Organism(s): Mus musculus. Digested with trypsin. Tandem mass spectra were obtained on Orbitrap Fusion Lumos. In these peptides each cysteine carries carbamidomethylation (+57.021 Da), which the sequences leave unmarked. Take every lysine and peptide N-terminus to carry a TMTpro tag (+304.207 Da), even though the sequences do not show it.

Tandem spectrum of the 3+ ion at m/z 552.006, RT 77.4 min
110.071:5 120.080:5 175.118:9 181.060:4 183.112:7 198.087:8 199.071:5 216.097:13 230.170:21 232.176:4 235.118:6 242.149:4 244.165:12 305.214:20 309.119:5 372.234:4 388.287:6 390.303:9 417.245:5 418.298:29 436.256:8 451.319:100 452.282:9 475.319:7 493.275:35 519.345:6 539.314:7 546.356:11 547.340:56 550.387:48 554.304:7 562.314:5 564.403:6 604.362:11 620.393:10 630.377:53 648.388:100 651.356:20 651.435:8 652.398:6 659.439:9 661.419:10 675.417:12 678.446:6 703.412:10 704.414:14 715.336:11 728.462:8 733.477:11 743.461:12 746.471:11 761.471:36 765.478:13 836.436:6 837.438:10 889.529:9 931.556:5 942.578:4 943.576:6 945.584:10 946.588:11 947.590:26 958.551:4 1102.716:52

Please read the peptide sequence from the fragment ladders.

For the precursor at m/z 552.006 in charge state 3+, the neutral mass is 1652.996 Da.

Stepping through the y ions from the C-terminus, beginning from water plus a proton (19.018):
y1 451.319: +432.301 = K(+304.21)
y2 550.387: +99.068 = V
y3 678.446: +128.059 = Q
y4 765.478: +87.032 = S
Last y ion to MH+: 888.53 = an open gap

b ions: N-terminus first, starting mass one proton (1.007):
b1 418.298: +417.291 = L/I with the terminal +304.21
b2 547.340: +129.042 = E
b3 648.388: +101.048 = T
b4 761.471: +113.083 = L/I
b5 889.529: +128.058 = Q

Spectrum assigned to LETLQSQVK (calc. 1652.996 Da). The ladders do not distinguish L from I.

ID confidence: almost certain
What each peak is: 451.319 -> y1, 550.387 -> y2, 678.446 -> y3, 765.478 -> y4, 418.298 -> b1, 547.340 -> b2, 648.388 -> b3, 761.471 -> b4, 889.529 -> b5, 661.419 -> y3-NH3, 630.377 -> b3-H2O, 743.461 -> b4-H2O, 958.551 -> b6-H2O, 390.303 -> a1, 519.345 -> a2, 620.393 -> a3, 733.477 -> a4, 198.087 -> int(QS-H2O), 216.097 -> int(QS), 242.149 -> int(LQ), 305.214 -> whole tag
Probable co-eluting peptide: MGPLINAPHLER (3+), giving 175.118 -> y1, 417.245 -> y3, 493.275 -> b2, 554.304 -> y4, 651.356 -> y5, 703.412 -> b4, 836.436 -> y7